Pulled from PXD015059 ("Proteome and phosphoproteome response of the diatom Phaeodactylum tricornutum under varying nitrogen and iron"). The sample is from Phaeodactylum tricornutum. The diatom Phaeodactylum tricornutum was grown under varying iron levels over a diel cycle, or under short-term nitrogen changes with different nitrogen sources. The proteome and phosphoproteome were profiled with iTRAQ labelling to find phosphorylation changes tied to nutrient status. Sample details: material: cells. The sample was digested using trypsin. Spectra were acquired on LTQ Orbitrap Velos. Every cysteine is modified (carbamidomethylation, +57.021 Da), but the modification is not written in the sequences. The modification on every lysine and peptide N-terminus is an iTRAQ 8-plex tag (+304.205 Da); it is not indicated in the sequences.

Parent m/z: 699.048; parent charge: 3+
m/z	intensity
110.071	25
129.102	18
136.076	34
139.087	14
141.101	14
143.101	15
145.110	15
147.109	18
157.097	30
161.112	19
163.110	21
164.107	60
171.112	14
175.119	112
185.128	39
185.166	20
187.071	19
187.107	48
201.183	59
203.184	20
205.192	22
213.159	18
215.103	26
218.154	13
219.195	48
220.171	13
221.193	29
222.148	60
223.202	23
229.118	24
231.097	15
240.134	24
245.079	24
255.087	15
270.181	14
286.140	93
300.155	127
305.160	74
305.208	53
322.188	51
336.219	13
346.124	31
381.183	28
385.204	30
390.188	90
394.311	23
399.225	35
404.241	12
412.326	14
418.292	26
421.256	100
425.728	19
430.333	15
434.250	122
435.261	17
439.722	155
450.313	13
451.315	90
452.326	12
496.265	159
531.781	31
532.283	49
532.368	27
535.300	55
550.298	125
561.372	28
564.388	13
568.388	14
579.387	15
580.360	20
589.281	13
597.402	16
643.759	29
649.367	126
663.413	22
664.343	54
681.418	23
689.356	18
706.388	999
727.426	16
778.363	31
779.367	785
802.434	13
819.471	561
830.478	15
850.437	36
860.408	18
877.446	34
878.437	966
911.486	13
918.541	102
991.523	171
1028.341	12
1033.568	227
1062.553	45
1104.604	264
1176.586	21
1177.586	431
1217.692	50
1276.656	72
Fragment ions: y1 175.119 | y2 322.188 | y3 421.256 | y4 550.298 | y5 649.367 | y6 706.388 | y7 819.471 | y8 918.541 | y9 1033.568 | y10 1104.604 | y11 1217.692 | b1 434.250 | b2 535.300 | b3 664.343 | b4 779.367 | b5 878.437 | b6 991.523 | b7 1062.553 | b8 1177.586 | b9 1276.656 | y2-NH3 305.160 | y4-H2O 532.283 | y6-NH3 689.356 | internal-GV-CO 129.102 | internal-GV 157.097 | internal-LG 171.112 | internal-IA 185.128 | internal-VI-CO 185.166 | internal-AD 187.071 | internal-DV-CO 187.107 | internal-VI 213.159 | internal-DV 215.103 | internal-VE 229.118 | internal-TE 231.097 | internal-ED 245.079 | internal-VLG 270.181 | internal-ADV 286.140 | internal-IAD 300.155 | internal-TED 346.124 | internal-DVIA 399.225
Potential peptides:
#1 ETEDVIADVLGVEVFR (confidence 99%)
Mods: only the fixed ones
Chemical formula: C86[13C]7H151N22[15N]O31
Bonds covered: 15 of 15
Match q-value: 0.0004
Species: Phaeodactylum tricornutum
Measured neutral mass: 2094.122 Da
Order not shown by the fragments: none